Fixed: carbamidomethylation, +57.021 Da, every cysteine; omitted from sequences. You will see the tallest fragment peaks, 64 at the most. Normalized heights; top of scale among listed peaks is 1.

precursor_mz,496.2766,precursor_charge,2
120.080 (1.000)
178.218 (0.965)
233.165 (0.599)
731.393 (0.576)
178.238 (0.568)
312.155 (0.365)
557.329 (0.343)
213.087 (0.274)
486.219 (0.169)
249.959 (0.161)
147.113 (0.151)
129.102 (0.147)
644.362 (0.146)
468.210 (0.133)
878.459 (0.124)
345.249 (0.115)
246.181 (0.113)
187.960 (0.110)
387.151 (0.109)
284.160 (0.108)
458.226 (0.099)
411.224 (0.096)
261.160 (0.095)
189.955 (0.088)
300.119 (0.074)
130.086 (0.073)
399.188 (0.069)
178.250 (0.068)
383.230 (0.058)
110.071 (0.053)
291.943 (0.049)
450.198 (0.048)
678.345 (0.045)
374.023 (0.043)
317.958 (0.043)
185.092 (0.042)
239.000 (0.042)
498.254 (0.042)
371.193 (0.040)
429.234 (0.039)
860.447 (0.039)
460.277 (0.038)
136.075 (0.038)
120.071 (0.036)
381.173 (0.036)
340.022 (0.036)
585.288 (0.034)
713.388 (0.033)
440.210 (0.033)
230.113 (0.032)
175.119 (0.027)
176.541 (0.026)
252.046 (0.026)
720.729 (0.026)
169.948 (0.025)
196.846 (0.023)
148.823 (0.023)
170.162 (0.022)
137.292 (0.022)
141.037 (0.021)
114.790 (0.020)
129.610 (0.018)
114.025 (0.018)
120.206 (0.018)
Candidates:
#1 LFSSPDVVK: secure, 99%
Modifications: none | Monoisotopic mass: 990.5386 Da | Mass error: +0.1 ppm | Bonds covered: 8 of 8 | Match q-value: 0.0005 | Measured neutral mass: 990.539 Da | Stretches of unproven order: none
Assignments: 147.113: y1 | 246.181: y2 | 345.249: y3 | 460.277: y4 | 557.329: y5 | 644.362: y6 | 731.393: y7 | 878.459: y8 | 261.160: b2 | 129.102: y1-H2O | 130.086: y1-NH3 | 713.388: y7-H2O | 860.447: y8-H2O | 233.165: a2 | 185.092: internal-SP | 213.087: internal-PD | 300.119: internal-SPD | 312.155: internal-PDV | 387.151: internal-SSPD | 399.188: internal-SPDV | 411.224: internal-PDVV | 120.080: immonium F

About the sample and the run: The sample originates from Arabidopsis thaliana. Conditions of this sample: strain: Col-0; method: IP-MS, 140 min gradient, Orbitrap. Proteolysis was carried out with trypsin. Tandem mass spectra were obtained by HCD.